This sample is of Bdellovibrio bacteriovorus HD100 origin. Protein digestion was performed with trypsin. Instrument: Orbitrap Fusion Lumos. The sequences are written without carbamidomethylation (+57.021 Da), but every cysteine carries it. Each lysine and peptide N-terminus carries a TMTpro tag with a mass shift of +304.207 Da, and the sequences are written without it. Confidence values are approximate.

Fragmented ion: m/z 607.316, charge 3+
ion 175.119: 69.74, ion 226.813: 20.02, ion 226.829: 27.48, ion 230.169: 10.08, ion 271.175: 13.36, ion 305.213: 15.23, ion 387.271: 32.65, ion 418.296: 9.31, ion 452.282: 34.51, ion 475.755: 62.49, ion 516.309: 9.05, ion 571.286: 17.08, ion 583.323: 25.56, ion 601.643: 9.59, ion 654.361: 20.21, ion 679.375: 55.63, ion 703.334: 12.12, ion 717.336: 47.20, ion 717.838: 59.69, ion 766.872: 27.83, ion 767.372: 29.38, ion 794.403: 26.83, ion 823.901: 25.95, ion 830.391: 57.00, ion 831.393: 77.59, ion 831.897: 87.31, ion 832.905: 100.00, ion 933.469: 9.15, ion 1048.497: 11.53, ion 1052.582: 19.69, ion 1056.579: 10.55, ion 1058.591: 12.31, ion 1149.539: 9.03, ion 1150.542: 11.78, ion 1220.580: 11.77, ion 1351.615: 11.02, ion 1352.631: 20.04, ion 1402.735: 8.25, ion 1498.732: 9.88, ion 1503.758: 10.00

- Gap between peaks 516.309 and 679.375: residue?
  The difference is 163.066, which corresponds to tyrosine (Y), residue mass 163.063.

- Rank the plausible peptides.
  FMATDRDYEVLR
Reliability: 0.99

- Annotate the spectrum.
  175.119	y1
475.755	y7²⁺
717.838	b9²⁺ isotope
679.375	y5
717.336	b9²⁺
452.282	b1
387.271	y3
767.372	b10²⁺ isotope
766.872	b10²⁺
794.403	y6
583.323	b2
654.361	b3
571.286	b7²⁺
305.213	whole tag
271.175	y2-NH3
1220.580	y10-NH3
1048.497	y8-NH3
601.643	prec-NH3³⁺
933.469	y7-NH3
516.309	y4

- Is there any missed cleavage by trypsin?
  1 left uncut: after R6.

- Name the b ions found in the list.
  b1, b2, b3, b7, b9 and b10.

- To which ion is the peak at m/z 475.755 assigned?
  The peak at m/z 475.755 is the ion y7²⁺, which here means the last 7 residues (RDYEVLR), charge 2+.